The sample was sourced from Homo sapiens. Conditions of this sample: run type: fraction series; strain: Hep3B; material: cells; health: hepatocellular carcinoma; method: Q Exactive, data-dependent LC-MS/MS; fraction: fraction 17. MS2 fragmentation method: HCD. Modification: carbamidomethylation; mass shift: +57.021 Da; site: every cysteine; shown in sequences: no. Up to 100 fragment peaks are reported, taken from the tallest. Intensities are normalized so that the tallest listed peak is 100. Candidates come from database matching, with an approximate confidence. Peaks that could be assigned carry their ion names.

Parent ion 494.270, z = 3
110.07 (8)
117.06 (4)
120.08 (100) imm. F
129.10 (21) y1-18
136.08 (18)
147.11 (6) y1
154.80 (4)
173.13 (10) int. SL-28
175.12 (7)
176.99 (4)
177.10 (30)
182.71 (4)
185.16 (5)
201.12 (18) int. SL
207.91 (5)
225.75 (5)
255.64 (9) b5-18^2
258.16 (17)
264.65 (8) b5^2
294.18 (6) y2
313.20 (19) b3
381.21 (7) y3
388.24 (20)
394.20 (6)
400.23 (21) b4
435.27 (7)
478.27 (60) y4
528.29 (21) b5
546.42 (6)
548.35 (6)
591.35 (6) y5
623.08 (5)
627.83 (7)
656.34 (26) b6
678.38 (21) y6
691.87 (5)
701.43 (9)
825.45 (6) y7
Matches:
* RGVSQQFSLPSFK, probability 0.99
Monoisotopic mass: 1479.7834 Da; Intensity explained: 67%; Backbone bonds with an ion: 10 of 12; Protein match: E3 ubiquitin-protein ligase MGRN1 (MGRN1, O60291); Protein's organism: Homo sapiens; Residues the ladder does not order: R1-V3